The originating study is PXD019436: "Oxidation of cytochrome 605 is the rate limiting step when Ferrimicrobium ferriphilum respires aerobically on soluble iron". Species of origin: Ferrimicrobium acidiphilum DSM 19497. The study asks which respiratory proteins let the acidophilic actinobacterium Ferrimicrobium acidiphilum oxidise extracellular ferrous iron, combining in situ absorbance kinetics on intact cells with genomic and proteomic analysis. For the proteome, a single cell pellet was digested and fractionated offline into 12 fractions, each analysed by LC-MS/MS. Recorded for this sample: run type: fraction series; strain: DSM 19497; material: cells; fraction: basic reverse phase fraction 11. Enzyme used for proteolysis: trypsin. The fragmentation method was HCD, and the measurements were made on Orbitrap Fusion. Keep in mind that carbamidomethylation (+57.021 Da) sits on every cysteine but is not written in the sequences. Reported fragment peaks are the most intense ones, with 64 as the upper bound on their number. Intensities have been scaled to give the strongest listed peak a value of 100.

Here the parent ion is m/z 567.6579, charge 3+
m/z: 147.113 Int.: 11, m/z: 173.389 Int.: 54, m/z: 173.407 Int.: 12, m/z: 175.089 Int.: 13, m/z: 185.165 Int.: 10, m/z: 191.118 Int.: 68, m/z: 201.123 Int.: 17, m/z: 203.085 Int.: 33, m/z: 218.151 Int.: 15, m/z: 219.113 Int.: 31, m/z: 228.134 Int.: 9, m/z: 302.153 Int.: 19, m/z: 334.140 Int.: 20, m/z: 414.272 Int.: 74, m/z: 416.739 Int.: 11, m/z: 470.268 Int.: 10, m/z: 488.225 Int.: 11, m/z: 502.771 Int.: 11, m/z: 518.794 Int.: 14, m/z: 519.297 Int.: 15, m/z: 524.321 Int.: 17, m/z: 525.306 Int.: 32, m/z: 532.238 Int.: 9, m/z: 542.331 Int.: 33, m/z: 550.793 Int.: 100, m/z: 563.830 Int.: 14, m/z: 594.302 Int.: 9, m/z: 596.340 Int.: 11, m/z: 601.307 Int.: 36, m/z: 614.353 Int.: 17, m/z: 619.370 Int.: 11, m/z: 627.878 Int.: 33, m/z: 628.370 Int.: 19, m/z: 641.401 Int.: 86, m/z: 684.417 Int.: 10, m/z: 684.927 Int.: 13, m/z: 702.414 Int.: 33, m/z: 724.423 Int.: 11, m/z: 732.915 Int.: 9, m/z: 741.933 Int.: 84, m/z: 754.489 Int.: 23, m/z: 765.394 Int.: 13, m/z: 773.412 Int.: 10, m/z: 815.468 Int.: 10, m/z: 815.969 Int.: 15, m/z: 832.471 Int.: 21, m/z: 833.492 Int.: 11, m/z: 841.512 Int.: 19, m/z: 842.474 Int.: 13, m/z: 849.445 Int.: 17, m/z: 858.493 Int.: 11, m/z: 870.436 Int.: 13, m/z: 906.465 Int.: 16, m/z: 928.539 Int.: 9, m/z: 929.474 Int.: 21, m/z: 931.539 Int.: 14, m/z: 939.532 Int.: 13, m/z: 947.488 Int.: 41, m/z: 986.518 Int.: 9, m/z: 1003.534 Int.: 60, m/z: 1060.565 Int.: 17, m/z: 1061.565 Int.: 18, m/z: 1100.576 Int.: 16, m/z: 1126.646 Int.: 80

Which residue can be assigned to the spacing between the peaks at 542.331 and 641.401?
The step is 99.070; valine (V) has residue mass 99.068 and matches it.

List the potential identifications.
AFDIKPTSSLVQPVAK
Conf.: almost certain, 99%

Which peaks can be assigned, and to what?
147.113 y1
191.118 a2
201.123 y2-NH3
218.151 y2
219.113 b2
228.134 internal VQ
334.140 b3
414.272 y4
525.306 y5-NH3
542.331 y5
563.830 y11++
619.370 y12-NH3++
627.878 y12++
641.401 y6
684.417 y13++
732.915 y14-H2O++
741.933 y14++
754.489 y7
773.412 b7
815.468 y15++
815.969 y15++ M+1
841.512 y8
928.539 y9
929.474 b9-H2O
947.488 b9
1060.565 b10
1061.565 b10 M+1
1126.646 y11

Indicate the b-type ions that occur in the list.
b2, b3, b7, b9 and b10.

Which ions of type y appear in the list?
y1, y2, y4, y5, y6, y7, y8, y9, y11, y12, y13, y14 and y15.

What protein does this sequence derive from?
HicB-like antitoxin of toxin-antitoxin system domain-containing protein (FEAC_13930, A0A0D8FUV5), residues 66 to 81.

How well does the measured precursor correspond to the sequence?
Error in ppm: +0.6 (calculated m/z 567.6576).